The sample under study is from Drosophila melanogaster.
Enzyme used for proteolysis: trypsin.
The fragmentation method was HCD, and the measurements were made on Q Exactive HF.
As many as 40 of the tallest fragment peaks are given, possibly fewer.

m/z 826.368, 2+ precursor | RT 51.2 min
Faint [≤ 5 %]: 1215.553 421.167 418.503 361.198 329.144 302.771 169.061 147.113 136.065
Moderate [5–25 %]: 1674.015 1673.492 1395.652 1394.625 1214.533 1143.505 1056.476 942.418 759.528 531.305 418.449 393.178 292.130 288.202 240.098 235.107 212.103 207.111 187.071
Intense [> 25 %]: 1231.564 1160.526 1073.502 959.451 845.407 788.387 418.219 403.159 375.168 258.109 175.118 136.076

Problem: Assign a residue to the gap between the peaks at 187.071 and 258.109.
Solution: Observed difference: 71.038. Matching residue: alanine (A). Residue mass: 71.037.

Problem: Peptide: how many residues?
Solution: A total of 15 residues.

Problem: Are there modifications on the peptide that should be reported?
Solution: Yes. What should be reported: carbamidomethylation on C11.

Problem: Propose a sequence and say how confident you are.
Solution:
1) EGAYASNNGPC[+57.0215]LGWR - secure, 99%

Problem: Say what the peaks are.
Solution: immonium Y 136.08; b2-H2O 169.06; y1 175.12; b2 187.07; int. AY-CO 207.11; int. AY 235.11; b3-H2O 240.10; b3 258.11; int. GAY 292.13; y2 361.20; a4 393.18; b4-H2O 403.16; y3 418.22; b4 421.17; y4 531.31; y6 788.39; y7 845.41; y8-NH3 942.42; y8 959.45; y9-NH3 1056.48; y9 1073.50; y10-NH3 1143.51; y10 1160.53; y11-NH3 1214.53; y11 1231.56; y12 1394.63

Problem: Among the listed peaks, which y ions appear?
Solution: y1, y2, y3, y4, y6, y7, y8, y9, y10, y11 and y12.

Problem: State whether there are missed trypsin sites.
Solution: The peptide contains none.

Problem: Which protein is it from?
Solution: Long-chain-fatty-acid--CoA ligase (ACSL1, Q9VVT8), residues 110 to 124 (not unique: other genes encoding it, 1).